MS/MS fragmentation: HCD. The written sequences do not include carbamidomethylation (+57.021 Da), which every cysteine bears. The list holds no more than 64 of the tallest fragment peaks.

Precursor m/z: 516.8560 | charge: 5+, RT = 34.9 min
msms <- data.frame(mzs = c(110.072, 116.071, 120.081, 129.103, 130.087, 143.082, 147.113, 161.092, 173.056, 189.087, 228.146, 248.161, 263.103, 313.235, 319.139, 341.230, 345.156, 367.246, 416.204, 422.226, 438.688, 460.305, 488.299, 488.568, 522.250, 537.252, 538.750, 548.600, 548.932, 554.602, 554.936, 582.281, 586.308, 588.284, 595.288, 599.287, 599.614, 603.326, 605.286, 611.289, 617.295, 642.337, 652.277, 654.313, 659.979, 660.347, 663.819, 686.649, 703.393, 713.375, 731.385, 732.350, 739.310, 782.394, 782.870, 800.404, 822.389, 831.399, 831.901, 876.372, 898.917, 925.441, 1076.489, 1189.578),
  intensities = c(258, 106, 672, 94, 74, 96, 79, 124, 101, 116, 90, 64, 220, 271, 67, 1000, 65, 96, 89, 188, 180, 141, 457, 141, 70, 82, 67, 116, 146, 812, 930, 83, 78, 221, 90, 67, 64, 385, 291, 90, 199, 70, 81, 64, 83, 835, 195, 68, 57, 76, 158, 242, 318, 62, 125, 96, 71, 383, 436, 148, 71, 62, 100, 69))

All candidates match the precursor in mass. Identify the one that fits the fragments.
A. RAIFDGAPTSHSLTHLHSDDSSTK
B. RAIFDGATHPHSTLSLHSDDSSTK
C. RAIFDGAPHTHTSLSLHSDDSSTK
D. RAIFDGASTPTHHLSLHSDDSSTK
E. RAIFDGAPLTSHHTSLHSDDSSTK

The answer is RAIFDGASTPTHHLSLHSDDSSTK, option D. Match counts for b and y ions: 19 for A, 21 for B, 21 for C, 29 for D and 19 for E.

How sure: 99%
What each peak is: 147.113 [y1]; 248.161 [y2]; 422.226 [y4]; 537.252 [y5]; 652.277 [y6]; 739.310 [y7]; 876.372 [y8]; 438.688 [y8^2+]; 1076.489 [y10]; 538.750 [y10^2+]; 1189.578 [y11]; 595.288 [y11^2+]; 663.819 [y12^2+]; 732.350 [y13^2+]; 488.568 [y13^3+]; 782.870 [y14^2+]; 522.250 [y14^3+]; 831.399 [y15^2+]; 554.602 [y15^3+]; 588.284 [y16^3+]; 925.441 [y17^2+]; 617.295 [y17^3+]; 659.979 [y19^3+]; 228.146 [b2]; 341.230 [b3]; 488.299 [b4]; 603.326 [b5]; 660.347 [b6]; 731.385 [b7]; 129.103 [y1-18]; 130.087 [y1-17]; 116.071 [y2-17^2+]; 822.389 [y15-18^2+]; 642.337 [b6-18]; 713.375 [b7-18]; 800.404 [b8-18]; 313.235 [a3]; 460.305 [a4]; 703.393 [a7]; 161.092 [int(ST-28)]; 173.056 [int(DG)]; 189.087 [int(ST)]; 263.103 [int(FD)]; 586.308 [int(PTHHL)]; 110.072 [immonium H]; 120.081 [immonium F]; 554.936 [y15^3+ 13C]; 831.901 [y15^2+ 13C]